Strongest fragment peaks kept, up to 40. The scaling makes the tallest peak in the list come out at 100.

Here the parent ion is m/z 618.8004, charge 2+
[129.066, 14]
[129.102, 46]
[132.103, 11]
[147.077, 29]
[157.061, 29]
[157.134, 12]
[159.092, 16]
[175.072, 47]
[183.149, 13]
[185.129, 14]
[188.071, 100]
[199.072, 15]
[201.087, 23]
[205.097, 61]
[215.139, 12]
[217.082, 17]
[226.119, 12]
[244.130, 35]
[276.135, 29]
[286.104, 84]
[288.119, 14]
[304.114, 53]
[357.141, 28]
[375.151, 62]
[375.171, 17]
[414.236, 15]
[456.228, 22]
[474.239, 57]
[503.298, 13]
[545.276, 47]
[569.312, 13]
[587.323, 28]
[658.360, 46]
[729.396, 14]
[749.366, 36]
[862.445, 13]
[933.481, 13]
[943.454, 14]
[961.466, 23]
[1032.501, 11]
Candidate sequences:
* SSEAIMDKVAW (confident)
Theoretical neutral mass: 1235.5856 Da
Share of listed intensity explained: 67%
Backbone bonds with an ion: 7 of 10
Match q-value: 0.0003
From protein: Putative UDP-glucuronosyltransferase ugt-50 (ugt-50, Q22295)
Residues the ladder does not order: M6-D7, K8-V9
Fragment annotation:
m/z 147.077: a2
m/z 157.061: b2-H2O
m/z 157.134: int AI-CO
m/z 159.092: imm(W)
m/z 175.072: b2
m/z 185.129: int AI
m/z 199.072: int SE-H2O
m/z 201.087: int EA
m/z 205.097: y1
m/z 217.082: int SE
m/z 244.130: int DK
m/z 276.135: y2
m/z 286.104: b3-H2O
m/z 288.119: int SEA
m/z 304.114: b3
m/z 357.141: b4-H2O
m/z 375.151: b4
m/z 375.171: int MDK
m/z 414.236: int DKVA
m/z 474.239: int MDKV
m/z 503.298: y4
m/z 749.366: y6
m/z 862.445: y7
m/z 933.481: y8
m/z 943.454: b9-H2O
m/z 961.466: b9
m/z 1032.501: b10

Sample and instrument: The sample was taken from Caenorhabditis elegans. Experimental condition: strain: syp-4::ha(ie29); gfp::cosa-1(meIs8); genotype: HA-tagged SYP-4, GFP-tagged COSA-1; material: meiotic nuclei from germline; time: young adult (48 hours after L1); medium: peptone-enriched nematode growth medium with E. coli OP50; treatment: bait: anti-HA antibody (SYP-4::HA); extract: anti-HA immunoprecipitation, in-gel digestion. The proteins were cleaved with chymotrypsin.